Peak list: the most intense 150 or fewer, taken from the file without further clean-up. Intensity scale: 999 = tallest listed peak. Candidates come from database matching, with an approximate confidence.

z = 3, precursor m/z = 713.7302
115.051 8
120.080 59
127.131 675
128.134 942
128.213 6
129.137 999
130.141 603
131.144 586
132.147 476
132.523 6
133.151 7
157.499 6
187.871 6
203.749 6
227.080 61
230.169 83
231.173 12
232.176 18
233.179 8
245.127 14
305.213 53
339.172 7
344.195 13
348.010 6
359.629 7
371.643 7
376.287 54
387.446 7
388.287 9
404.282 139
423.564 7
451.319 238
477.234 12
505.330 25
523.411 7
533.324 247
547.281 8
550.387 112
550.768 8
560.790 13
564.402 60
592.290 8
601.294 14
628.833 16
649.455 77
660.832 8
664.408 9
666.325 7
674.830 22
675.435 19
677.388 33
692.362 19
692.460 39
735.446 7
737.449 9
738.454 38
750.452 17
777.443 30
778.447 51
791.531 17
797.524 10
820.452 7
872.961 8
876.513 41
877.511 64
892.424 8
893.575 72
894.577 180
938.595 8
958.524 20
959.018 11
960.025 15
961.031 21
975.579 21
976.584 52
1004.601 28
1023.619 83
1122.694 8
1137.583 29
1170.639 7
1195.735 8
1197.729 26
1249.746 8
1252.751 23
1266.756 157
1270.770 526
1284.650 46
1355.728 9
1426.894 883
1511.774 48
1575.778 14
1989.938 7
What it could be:
1. [+304.2071]-RTDM[+15.9949]EFTFVQLK[+304.2071] | 90%
Calculated monoisotopic mass: 2138.1691 Da | Intensity explained: 59% | Bonds covered: 8 of 11 | Measured neutral mass: 2138.169 Da | Order not shown by the fragments: R1-D3, M4-E5
Fragment matches:
  120.080 Imm-F
  127.131 tag reporter
  128.134 tag reporter
  129.137 tag reporter
  130.141 tag reporter
  131.144 tag reporter
  132.147 tag reporter
  133.151 tag reporter
  305.213 intact tag
  451.319 y1
  477.234 b5(2+)
  550.768 b6(2+)
  564.402 y2
  592.290 b7-18(2+)
  601.294 b7(2+)
  674.830 b8(2+)
  675.435 y3-17
  677.388 b3
  692.460 y3
  791.531 y4
  938.595 y5
  1137.583 b7-64
  1284.650 b8-64
  1511.774 b10-64
  1575.778 b10

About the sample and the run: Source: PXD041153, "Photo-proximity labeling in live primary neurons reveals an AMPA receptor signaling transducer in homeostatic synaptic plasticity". Biological source: Rattus norvegicus. Sample details: material: primary neurons. Protease used: trypsin. Spectrometer: Orbitrap Exploris 480. Multiply charged fragments may be listed at their singly charged m/z, since the data were charge-deconvoluted.